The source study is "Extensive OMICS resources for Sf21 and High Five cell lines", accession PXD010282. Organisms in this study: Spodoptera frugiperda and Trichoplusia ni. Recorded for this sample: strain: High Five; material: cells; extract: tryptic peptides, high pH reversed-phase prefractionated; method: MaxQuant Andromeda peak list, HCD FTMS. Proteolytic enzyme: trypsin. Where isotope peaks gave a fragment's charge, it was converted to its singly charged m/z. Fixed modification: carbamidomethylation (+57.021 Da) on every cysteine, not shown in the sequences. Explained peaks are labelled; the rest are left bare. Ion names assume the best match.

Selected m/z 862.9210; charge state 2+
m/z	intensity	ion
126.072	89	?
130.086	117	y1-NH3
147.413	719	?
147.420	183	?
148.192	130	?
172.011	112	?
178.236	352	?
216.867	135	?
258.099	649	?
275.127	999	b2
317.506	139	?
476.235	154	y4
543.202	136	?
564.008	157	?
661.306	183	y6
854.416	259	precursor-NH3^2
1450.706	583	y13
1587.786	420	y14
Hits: {"HHATYINNLNAAEEK": 0.90}
Mods: none
Formula: C74H113N23O25
Calculated monoisotopic mass: 1723.8278 Da
Matched intensity: 49%
Cleavages seen: 4 of 14
Observed mass: 1723.827 Da
Order not shown by the fragments: A3-L9, N10-A11, A12-K15